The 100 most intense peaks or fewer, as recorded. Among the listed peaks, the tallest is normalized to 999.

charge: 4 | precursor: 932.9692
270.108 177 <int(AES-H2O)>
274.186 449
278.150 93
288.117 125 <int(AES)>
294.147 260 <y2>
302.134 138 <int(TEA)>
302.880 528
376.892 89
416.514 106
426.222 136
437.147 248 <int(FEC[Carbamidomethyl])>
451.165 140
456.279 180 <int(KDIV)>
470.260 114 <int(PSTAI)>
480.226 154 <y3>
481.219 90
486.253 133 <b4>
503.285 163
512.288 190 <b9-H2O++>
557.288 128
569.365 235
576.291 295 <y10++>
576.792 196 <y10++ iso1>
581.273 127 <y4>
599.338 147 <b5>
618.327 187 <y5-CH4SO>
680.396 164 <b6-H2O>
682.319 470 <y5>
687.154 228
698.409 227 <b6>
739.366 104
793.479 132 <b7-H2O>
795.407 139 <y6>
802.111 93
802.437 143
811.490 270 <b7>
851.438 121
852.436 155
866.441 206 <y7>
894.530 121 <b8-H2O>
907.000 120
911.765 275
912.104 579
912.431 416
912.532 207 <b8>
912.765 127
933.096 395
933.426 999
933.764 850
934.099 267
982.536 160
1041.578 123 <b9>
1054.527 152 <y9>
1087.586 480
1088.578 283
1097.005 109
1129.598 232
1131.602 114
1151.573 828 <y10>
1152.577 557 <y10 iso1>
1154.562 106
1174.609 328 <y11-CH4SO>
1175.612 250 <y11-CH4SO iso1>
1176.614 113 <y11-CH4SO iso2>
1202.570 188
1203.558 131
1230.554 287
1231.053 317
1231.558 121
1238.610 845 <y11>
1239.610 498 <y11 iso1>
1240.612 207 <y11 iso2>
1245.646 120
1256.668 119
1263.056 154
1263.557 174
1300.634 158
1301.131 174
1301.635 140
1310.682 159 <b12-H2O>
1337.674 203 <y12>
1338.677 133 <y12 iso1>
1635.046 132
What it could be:
1) EIKDIVLTEAESVGSSAIFEC[Carbamidomethyl]LVSPSTAITTWM[Oxidation]K (prob. 0.90)
Share of listed intensity explained: 46%
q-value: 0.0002
From protein: Titin (Ttn, A2ASS6)
Location: 12909-12942
Taxon: Mus musculus
Precursor neutral mass: 3727.848 Da

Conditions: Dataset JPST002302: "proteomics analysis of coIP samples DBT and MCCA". This sample is of Mus musculus origin. Heart lysates in RIPA buffer immunoprecipitated with anti-DBT, anti-MCCA or IgG on protein G beads; tryptic peptides analysed label-free by nanoLC C18 on Q Exactive HF, positive ESI, data-dependent acquisition. Recorded for this sample: genotype: wild type; treatment: anti-MCCA antibody pull-down. Protein digestion was performed with trypsin. The peptide ions were fragmented by HCD.